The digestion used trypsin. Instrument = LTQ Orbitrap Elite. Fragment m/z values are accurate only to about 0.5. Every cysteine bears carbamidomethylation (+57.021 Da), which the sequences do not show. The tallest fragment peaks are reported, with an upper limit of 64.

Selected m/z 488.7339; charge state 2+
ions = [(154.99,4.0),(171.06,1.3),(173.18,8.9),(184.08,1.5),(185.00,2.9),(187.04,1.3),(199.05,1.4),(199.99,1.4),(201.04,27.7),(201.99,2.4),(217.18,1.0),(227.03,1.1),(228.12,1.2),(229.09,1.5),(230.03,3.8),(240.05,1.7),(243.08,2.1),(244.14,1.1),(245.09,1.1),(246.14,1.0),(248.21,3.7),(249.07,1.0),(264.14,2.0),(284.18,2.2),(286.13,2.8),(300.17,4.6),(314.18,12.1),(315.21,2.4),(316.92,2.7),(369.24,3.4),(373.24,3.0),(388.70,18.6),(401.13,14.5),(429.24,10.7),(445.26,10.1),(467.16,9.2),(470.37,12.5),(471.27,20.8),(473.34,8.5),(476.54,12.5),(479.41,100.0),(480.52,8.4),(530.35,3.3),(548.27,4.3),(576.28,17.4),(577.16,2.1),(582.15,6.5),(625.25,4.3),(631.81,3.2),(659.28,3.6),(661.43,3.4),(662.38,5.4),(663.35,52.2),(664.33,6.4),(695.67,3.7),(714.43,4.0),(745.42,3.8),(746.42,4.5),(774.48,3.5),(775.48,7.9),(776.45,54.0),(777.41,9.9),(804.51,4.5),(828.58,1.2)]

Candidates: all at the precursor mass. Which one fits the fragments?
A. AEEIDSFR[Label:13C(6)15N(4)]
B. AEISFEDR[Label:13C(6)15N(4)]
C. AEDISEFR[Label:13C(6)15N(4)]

The peptide is AEISFEDR[Label:13C(6)15N(4)] (B). Matched b and y ions: 4 for A, 11 for B and 7 for C.

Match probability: 0.99
Peaks accounted for:
- y_1, 185.00
- y_2, 300.17
- y_3, 429.24
- y_4, 576.28
- y_5, 663.35
- y_6, 776.45
- y_6 2+, 388.70
- b_2, 201.04
- b_3, 314.18
- b_4, 401.13
- b_5, 548.27
- b_5-H2O, 530.35
- b_6-H2O, 659.28
- b_7-H2O, 774.48
- a_2, 173.18
- a_3, 286.13
- a_4, 373.24
- precursor-H2O 2+, 479.41
- y_4 iso1, 577.16
- y_5 iso1, 664.33
- y_6 iso1, 777.41